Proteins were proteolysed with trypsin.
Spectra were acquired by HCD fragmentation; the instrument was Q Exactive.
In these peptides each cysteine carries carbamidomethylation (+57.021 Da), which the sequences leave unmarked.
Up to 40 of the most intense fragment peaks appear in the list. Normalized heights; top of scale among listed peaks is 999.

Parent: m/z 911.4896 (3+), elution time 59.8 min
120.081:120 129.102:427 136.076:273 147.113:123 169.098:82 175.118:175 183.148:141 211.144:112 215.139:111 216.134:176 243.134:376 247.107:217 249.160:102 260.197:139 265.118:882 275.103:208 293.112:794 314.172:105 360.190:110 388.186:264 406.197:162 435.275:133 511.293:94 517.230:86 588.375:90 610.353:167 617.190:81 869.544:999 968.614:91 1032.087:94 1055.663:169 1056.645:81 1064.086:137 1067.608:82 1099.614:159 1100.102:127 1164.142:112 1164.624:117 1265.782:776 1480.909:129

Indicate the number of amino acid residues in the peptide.
25 residues long.

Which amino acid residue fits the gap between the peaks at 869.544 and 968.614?
For a gap of 99.070, the match is valine (V), with residue mass 99.068.

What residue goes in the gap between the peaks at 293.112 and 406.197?
Subtraction gives 113.085, which matches the residue mass of leucine or isoleucine (L/I) (113.084).

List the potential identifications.
EYLEAGM[Oxidation]DDVLSKPLSVPALTQVIK
Match probability: 0.99

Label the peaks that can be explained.
869.544 (y8+) | 265.118 (a2+) | 293.112 (b2+) | 1265.782 (y12+) | 129.102 (y1-H2O+) | 243.134 (int LE) | 136.076 (imm(Y)) | 388.186 (b3-H2O+) | 275.103 (b2-H2O+) | 216.134 (int SK) | 610.353 (int PALTQV) | 406.197 (b3+) | 1099.614 (y21++) | 183.148 (int PL-CO) | 260.197 (y2+) | 1064.086 (y20++) | 435.275 (y8++) | 1480.909 (y14+) | 147.113 (y1+) | 211.144 (int PL) | 1164.142 (y22++) | 215.139 (int LT) | 314.172 (int LEA) | 1032.087 (y20-CH4SO++) | 968.614 (y9+) | 588.375 (y5+) | 517.230 (b4-H2O+) | 169.098 (int PA) | 1067.608 (y21-CH4SO++)